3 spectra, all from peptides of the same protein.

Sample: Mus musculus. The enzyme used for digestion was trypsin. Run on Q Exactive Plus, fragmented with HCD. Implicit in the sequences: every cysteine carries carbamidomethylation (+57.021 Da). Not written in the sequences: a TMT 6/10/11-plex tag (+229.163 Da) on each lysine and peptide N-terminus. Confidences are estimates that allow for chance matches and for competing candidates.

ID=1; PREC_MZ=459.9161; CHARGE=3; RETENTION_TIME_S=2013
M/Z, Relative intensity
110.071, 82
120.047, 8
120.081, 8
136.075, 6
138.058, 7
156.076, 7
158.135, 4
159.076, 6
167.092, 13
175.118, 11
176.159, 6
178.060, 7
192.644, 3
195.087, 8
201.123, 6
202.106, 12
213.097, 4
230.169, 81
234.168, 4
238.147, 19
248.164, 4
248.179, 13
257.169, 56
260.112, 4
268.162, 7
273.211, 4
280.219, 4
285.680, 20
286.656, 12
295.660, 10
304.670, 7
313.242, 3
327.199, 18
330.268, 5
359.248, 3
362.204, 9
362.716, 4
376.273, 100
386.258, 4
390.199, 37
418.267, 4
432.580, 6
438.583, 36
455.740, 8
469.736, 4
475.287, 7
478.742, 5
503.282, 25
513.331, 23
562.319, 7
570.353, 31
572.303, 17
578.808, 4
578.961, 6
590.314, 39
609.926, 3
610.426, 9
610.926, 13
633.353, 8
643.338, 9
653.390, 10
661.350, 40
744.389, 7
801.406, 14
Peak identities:
y1 376.273
y2 513.331
y2++ 257.169
y3 570.353
y3++ 285.680
b1 390.199
b2 503.282
b3 590.314
b4 661.350
y1-NH3 359.248
y4-CH4SO 653.390
b3-H2O 572.303
b4-H2O 643.338
b5-CH4SO 744.389
b6-CH4SO 801.406
a1 362.204
a2 475.287
a3 562.319
a4 633.353
precursor-CH4SO+++ 438.583
int(SA) 159.076
int(GH-CO) 167.092
int(GH) 195.087
int(IS) 201.123
immonium H 110.071
whole tag 230.169
What it could be:
  CISAM(ox)GHK | 0.99

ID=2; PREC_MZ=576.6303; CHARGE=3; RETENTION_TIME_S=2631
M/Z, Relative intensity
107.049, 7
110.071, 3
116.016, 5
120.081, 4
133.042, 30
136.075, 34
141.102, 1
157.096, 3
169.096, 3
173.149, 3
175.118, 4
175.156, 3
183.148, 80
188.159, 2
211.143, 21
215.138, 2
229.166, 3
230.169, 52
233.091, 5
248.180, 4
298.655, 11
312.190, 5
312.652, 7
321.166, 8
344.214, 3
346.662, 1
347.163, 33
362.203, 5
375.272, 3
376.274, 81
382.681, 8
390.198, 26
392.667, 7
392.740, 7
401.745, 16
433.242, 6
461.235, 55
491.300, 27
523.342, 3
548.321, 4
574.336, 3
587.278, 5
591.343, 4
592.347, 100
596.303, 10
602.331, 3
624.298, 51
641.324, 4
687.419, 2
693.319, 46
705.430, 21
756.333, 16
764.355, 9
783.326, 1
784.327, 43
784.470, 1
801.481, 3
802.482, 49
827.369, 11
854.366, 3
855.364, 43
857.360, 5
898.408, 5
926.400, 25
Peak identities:
y1 376.274
y2 491.300
y3 592.347
y4 705.430
y5 802.482
y5++ 401.745
b1 390.198
b2 461.235
b3 624.298
b4 784.327
b5 855.364
b6 926.400
y3-H2O 574.336
y4-H2O 687.419
y4-H2O++ 344.214
y5-H2O 784.470
y5-H2O++ 392.740
a1 362.203
a2 433.242
a3 596.303
a4 756.333
a5 827.369
a6 898.408
int(AP-CO) 141.102
int(AP) 169.096
int(PI-CO) 183.148
int(PI) 211.143
int(IT) 215.138
int(PIT) 312.190
immonium C(cam) 133.042
immonium Y 136.075
whole tag 230.169
What it could be:
  CAYCAAPITDK | 0.99

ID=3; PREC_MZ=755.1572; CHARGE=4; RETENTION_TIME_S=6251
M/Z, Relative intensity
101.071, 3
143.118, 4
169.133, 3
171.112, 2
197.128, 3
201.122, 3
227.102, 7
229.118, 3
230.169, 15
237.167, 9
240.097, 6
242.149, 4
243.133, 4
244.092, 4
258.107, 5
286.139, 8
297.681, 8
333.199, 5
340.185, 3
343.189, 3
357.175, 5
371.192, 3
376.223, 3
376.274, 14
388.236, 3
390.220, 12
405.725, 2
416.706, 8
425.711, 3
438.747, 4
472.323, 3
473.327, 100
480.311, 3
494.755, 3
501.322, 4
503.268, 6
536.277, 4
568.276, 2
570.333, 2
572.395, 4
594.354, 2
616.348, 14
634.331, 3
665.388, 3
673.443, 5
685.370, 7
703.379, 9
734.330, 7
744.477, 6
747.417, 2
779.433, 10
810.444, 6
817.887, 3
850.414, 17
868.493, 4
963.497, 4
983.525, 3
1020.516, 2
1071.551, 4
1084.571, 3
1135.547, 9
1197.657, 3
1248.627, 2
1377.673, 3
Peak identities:
y1 376.274
y2 473.327
y2++ 237.167
y3 572.395
y4 673.443
y5 744.477
b2 388.236
b3 501.322
b4 616.348
b5 703.379
b6 850.414
b7 963.497
b8 1020.516
b9 1135.547
b10 1248.627
b11 1377.673
b5-H2O 685.370
b9-CH4SO 1071.551
int(LG-CO) 143.118
int(VP-CO) 169.133
int(LG) 171.112
int(VP) 197.128
int(SL) 201.122
int(LD) 229.118
int(EQ-H2O) 240.097
int(LQ) 242.149
int(LE) 243.133
int(QD) 244.092
int(EQ) 258.107
int(LGD) 286.139
int(LQD) 357.175
int(LEQ) 371.192
immonium Q 101.071
whole tag 230.169
What it could be:
  ASLDSM(ox)LGDLEQELQDLGIATVPK | 0.99

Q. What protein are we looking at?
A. Leupaxin (Lpxn, Q99N69).

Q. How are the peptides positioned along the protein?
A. ASLDSMLGDLEQELQDLGIATVPK (126-149), CAYCAAPITDK (211-221), CISAMGHK (340-347).

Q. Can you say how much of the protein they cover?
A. Of the 386 residues in the protein, the peptides cover 43, or 11%.